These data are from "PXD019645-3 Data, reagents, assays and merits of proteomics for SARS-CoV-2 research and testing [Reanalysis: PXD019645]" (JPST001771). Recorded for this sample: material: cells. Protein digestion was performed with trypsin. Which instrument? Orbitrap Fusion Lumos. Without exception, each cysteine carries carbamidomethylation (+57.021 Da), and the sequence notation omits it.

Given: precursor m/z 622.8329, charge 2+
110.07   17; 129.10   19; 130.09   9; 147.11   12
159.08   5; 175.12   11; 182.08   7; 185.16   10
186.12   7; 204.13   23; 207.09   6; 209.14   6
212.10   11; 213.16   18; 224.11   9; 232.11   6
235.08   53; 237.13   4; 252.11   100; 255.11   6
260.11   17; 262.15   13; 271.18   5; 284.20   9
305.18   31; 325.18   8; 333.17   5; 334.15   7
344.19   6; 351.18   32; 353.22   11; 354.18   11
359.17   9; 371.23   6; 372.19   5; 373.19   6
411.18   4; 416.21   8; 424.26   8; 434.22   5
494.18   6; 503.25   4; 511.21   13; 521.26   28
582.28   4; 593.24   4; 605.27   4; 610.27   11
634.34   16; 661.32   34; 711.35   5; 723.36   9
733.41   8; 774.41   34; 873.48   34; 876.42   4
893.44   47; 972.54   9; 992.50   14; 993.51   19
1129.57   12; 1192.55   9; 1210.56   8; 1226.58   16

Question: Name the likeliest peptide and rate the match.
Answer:
* AGGSVVLGQVDSR (99%)

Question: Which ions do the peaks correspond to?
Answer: y1 (175.12), b4-H2O (255.11), y2 (262.15), a5 (344.19), b5-H2O (354.18), b5 (372.19), y6 (661.32), y7 (774.41), y8 (873.48), y9 (972.54)